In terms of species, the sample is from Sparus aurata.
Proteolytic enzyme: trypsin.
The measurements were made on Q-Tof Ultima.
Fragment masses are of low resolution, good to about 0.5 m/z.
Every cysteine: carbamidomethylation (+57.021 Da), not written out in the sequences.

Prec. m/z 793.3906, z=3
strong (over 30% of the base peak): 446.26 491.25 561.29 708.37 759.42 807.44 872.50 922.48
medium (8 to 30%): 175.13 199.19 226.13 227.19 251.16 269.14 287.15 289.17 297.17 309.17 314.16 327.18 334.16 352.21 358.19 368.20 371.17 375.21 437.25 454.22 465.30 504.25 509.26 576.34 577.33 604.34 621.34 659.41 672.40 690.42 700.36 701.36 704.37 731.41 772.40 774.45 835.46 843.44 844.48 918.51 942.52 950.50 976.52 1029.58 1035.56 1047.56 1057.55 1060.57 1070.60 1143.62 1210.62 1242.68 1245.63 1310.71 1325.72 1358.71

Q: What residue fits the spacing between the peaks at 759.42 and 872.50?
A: Delta = 113.08; match: leucine or isoleucine (L/I) (residue mass 113.08).

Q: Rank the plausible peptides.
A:
1. [Gln->pyro-Glu]-QAPQTIHLPTGDTLDVFDAAER (high)

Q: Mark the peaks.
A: y1 = 175.13, y3 = 375.21, y4 = 446.26, y5 = 561.29, y6 = 708.37, y7 = 807.44, y8 = 922.48, y9 = 1035.56, b5 = 509.26, b7 = 759.42, b8 = 872.50, b10 = 1070.60, b12 = 1242.68, b13++ = 672.40, y2-NH3 = 287.15, y3-NH3 = 358.19, b5-H2O = 491.25, b6-H2O = 604.34, b13-H2O = 1325.72, a7 = 731.41

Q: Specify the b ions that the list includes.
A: b5, b7, b8, b10, b12 and b13.

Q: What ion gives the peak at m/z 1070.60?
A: Assignment for m/z 1070.60: b10, i.e. the first 10 residues (QAPQTIHLPT), charge 1+.

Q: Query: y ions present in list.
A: y1, y3, y4, y5, y6, y7, y8 and y9.

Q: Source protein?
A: Cytoplasmic aconitate hydratase (ACO1, A0A671UBX0), residues 757 to 778.